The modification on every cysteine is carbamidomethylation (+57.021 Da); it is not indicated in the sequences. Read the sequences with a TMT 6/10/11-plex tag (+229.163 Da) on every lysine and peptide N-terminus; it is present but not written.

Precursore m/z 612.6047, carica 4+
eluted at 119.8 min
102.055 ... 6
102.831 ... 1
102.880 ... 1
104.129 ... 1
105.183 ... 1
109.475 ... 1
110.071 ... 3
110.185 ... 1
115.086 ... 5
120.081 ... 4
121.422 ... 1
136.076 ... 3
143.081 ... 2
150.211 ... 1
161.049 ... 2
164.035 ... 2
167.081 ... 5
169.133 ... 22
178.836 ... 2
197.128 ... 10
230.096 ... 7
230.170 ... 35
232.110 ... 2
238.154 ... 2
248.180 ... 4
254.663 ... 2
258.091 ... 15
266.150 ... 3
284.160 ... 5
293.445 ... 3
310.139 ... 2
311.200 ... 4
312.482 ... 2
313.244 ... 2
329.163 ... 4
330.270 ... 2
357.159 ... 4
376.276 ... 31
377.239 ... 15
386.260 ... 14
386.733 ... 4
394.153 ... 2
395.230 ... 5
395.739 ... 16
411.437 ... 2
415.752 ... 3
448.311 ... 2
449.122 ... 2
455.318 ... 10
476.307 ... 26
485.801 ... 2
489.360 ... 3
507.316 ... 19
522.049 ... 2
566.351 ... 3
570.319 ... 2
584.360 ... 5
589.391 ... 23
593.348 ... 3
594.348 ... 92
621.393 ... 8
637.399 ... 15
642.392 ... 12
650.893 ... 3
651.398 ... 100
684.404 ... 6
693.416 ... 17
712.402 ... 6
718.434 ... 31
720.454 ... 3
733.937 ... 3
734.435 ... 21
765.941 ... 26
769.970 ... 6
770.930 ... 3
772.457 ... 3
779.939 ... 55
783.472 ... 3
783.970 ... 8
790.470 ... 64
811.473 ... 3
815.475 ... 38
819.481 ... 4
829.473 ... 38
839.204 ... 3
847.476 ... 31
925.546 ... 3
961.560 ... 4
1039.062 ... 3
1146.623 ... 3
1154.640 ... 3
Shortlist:
* FVIEEPKPCVPVSMK, probability 0.99
Mods: only the fixed ones
Calculated monoisotopic mass: 2446.3936 Da
Matched intensity: 74%
Cleavages seen: 12 of 14
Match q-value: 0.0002
Source protein: Ankyrin 3 (ANK3, A0ABI7YPN3)
Location: 4426-4440
Organism: Felis catus
Precursor neutral mass: 2446.390 Da
Order taken from the database: P6-K7, P8-C9
Explained peaks: 102.055 (imm. E), 120.081 (imm. F), 169.133 (internal VP-28), 197.128 (internal VP), 230.096 (internal PC-28), 230.170 (tag ion), 258.091 (internal PC), 266.150 (internal PVS-18), 284.160 (internal PVS), 357.159 (internal PCV), 376.276 (y1), 377.239 (b1), 386.733 (y5-18(2+)), 395.739 (y5(2+)), 448.311 (a2), 455.318 (internal PK), 476.307 (b2), 507.316 (y2), 566.351 (internal EPK-18), 584.360 (internal EPK), 589.391 (b3), 594.348 (y3), 642.392 (b7-18(2+)), 651.398 (b7(2+)), 693.416 (y4), 712.402 (internal PKPC), 718.434 (b4), 770.930 (b9-18(2+)), 772.457 (y5-18), 779.939 (b9(2+)), 790.470 (y5), 811.473 (internal PKPCV), 819.481 (a5), 829.473 (b10(2+)), 847.476 (b5), 1146.623 (y8)

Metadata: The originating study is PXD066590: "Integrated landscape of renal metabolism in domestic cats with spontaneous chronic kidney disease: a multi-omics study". Sample from Felis catus. Conditions of this sample: material: kidney medulla. Enzyme: trypsin. Instrument | Orbitrap Fusion Lumos.